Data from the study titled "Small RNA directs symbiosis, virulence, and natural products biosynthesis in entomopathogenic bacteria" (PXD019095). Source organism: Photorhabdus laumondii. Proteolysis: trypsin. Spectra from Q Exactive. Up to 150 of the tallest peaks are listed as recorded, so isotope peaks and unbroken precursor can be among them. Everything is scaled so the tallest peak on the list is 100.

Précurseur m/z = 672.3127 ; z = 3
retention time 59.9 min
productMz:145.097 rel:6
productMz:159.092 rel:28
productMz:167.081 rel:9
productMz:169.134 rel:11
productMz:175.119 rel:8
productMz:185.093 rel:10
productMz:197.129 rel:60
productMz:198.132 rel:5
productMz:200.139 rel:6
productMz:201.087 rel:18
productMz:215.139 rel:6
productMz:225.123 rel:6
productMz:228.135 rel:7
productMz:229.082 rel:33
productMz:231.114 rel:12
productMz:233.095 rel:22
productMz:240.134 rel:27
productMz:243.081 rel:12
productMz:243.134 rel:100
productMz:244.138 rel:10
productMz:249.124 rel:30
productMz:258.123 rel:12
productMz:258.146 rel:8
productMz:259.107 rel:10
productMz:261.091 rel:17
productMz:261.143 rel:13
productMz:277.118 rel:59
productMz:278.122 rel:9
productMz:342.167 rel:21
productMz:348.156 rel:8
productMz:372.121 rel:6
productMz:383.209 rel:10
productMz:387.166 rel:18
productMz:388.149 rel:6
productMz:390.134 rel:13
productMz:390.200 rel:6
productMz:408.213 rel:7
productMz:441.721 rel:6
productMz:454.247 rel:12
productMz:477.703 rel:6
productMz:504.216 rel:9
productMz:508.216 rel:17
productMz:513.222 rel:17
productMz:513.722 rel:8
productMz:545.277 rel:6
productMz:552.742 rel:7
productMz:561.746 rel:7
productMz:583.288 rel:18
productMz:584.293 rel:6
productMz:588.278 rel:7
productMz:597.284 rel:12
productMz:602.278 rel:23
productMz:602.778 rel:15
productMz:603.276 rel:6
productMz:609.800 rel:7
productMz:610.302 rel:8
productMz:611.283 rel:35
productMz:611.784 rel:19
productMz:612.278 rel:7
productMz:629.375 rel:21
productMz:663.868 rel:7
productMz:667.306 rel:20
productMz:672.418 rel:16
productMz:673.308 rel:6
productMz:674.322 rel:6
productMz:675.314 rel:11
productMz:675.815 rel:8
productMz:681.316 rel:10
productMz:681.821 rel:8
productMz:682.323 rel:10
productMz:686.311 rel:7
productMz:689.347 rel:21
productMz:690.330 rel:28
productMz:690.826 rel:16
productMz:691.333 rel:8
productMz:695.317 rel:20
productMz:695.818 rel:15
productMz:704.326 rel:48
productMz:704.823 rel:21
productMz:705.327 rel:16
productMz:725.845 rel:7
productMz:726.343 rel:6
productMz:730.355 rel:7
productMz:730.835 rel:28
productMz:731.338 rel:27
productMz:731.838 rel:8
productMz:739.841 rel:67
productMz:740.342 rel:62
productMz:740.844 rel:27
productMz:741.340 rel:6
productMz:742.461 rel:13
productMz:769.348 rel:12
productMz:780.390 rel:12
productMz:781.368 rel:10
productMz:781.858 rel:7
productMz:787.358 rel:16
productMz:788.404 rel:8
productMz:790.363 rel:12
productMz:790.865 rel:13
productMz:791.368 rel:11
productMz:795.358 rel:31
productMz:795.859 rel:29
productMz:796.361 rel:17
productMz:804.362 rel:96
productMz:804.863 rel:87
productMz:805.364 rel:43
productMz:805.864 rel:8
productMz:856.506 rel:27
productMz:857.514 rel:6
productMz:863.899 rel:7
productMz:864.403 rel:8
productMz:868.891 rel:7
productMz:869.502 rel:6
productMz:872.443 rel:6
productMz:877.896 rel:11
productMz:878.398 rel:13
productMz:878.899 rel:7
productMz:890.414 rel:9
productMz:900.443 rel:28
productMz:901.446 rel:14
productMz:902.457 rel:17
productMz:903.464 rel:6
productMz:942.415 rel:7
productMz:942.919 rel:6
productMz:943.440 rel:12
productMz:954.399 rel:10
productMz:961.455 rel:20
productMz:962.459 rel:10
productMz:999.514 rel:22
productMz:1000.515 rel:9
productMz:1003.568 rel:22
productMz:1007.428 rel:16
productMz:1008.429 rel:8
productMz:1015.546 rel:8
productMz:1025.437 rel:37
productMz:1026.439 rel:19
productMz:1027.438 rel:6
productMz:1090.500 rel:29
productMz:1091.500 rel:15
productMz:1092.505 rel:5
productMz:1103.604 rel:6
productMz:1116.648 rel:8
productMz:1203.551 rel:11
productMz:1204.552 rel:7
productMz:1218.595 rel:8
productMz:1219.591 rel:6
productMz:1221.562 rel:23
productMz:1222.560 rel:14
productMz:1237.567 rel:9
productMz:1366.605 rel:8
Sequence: EMEKPSDHAPVWAEFEI, 0.99
Mods: none | Bonds covered: 12 of 16 | Source protein: Exodeoxyribonuclease III (xthA, A0A6L9JMY2) | Observed mass: 2013.916 Da | Order not shown by the fragments: K4-H8
Peak assignments: [(159.092, "imm(W)"), (167.081, "internal PS-H2O"), (169.134, "internal PV-CO"), (185.093, "internal PS"), (197.129, "internal PV"), (198.132, "internal PV 13C"), (201.087, "internal AE"), (233.095, "a2"), (240.134, "internal EK-H2O"), (243.081, "b2-H2O"), (243.134, "y2-H2O"), (244.138, "y2-H2O 13C"), (249.124, "internal EF-CO"), (258.123, "internal WA"), (258.146, "internal EK"), (259.107, "internal EF-H2O"), (261.091, "b2"), (261.143, "y2"), (277.118, "internal EF"), (278.122, "internal EF 13C"), (348.156, "internal AEF"), (372.121, "b3-H2O"), (383.209, "internal PVW"), (387.166, "internal WAE"), (390.134, "b3"), (390.200, "y3-H2O"), (408.213, "y3"), (454.247, "internal APVW"), (477.703, "b8^2"), (504.216, "b9-H2O^2"), (508.216, "internal PSDHA"), (513.222, "b9^2"), (513.722, "b9^2 13C"), (552.742, "b10-H2O^2"), (561.746, "b10^2"), (583.288, "internal PVWAE"), (584.293, "internal PVWAE 13C"), (602.278, "b11-H2O^2"), (602.778, "b11-H2O^2 13C"), (603.276, "b11-H2O^2 13C2"), (611.283, "b11^2"), (611.784, "b11^2 13C"), (612.278, "b11^2 13C2"), (695.317, "b12-H2O^2"), (695.818, "b12-H2O^2 13C"), (704.326, "b12^2"), (704.823, "b12^2 13C"), (705.327, "b12^2 13C2"), (730.355, "internal PVWAEF"), (730.835, "b13-H2O^2"), (731.338, "b13-H2O^2 13C"), (731.838, "b13-H2O^2 13C2"), (739.841, "b13^2"), (740.342, "b13^2 13C"), (740.844, "b13^2 13C2"), (741.340, "b13^2 13C3"), (795.358, "b14-H2O^2"), (795.859, "b14-H2O^2 13C"), (796.361, "b14-H2O^2 13C2"), (804.362, "b14^2"), (804.863, "b14^2 13C"), (805.364, "b14^2 13C2"), (805.864, "b14^2 13C3"), (868.891, "b15-H2O^2"), (877.896, "b15^2"), (878.398, "b15^2 13C"), (878.899, "b15^2 13C2"), (942.415, "b16^2"), (942.919, "b16^2 13C"), (943.440, "y16^2"), (954.399, "b8"), (1007.428, "b9-H2O"), (1008.429, "b9-H2O 13C"), (1025.437, "b9"), (1026.439, "b9 13C"), (1027.438, "b9 13C2"), (1203.551, "b11-H2O"), (1204.552, "b11-H2O 13C"), (1221.562, "b11"), (1222.560, "b11 13C")]